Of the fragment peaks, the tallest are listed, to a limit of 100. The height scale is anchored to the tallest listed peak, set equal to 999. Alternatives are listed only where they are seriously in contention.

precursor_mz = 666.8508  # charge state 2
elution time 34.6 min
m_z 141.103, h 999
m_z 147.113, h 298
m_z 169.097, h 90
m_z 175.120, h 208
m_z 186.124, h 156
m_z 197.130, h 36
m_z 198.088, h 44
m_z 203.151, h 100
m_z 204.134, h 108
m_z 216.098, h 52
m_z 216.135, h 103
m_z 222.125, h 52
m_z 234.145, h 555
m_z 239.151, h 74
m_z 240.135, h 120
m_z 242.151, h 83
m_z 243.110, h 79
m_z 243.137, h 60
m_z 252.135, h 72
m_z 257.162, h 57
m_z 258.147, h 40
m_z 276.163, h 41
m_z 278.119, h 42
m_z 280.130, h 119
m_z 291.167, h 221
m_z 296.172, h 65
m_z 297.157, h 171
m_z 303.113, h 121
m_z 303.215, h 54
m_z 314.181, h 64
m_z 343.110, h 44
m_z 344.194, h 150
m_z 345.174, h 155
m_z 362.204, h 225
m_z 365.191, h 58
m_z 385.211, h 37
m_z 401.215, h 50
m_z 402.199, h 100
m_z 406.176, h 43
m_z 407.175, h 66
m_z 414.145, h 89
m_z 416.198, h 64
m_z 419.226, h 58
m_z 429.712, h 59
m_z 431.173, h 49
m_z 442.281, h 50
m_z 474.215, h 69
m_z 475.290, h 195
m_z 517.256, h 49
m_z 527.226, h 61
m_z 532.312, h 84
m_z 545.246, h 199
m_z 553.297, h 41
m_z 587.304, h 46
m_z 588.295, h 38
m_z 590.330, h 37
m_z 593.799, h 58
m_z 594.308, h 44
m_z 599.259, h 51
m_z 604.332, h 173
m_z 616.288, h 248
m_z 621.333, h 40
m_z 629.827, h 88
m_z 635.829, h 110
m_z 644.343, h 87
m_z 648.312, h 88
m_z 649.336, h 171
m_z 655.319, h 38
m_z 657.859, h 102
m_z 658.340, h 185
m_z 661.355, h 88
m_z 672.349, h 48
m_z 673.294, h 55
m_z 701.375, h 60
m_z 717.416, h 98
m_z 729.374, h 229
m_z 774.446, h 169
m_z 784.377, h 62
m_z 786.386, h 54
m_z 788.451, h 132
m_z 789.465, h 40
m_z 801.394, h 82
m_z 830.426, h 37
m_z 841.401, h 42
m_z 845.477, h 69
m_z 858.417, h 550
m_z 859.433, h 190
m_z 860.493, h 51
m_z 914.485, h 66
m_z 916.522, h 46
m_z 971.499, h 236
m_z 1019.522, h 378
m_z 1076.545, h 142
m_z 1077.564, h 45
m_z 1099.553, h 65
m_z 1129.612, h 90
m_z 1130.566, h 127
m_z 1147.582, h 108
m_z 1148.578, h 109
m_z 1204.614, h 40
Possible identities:
1) K(+57.02)QC(+57.02)AAIEIQSK: 0.60
2) (+57.02)-KQC(+57.02)AAIEIQSK: 0.30
Fragment matches for the leading candidate:
ion	m/z
y1	147.113
int. QS-H2O	198.088
int. QS	216.098
y2-H2O	216.135
y2	234.145
int. IQ	242.151
int. IE	243.137
b2-H2O	296.172
b2-NH3	297.157
int. C(+57.02)AA	303.113
b2	314.181
y3-H2O	344.194
y3-NH3	345.174
y3	362.204
b6++	365.191
int. AAIE	385.211
int. C(+57.02)AAI	416.198
b7++	429.712
int. QC(+57.02)AA	431.173
b3	474.215
y4	475.290
a4	517.256
b4	545.246
y5-NH3	587.304
a5	588.295
b10++	593.799
b5-NH3	599.259
y5	604.332
b5	616.288
parent-NH3++	658.340
a6	701.375
y6	717.416
b6	729.374
y7	788.451
a7	830.426
b7	858.417
b8	971.499
y9	1019.522
b9	1099.553
y10	1147.582
y10 iso1	1148.578

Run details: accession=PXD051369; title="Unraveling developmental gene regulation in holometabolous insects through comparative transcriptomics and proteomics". The sample analysed here came from Bombyx mori. Conditions of this sample: material: whole animal; time: pupa, day 3 post-pupation; stage: pupa. Digest: trypsin. Instrument used: Orbitrap Exploris 480. Fragmentation used: HCD.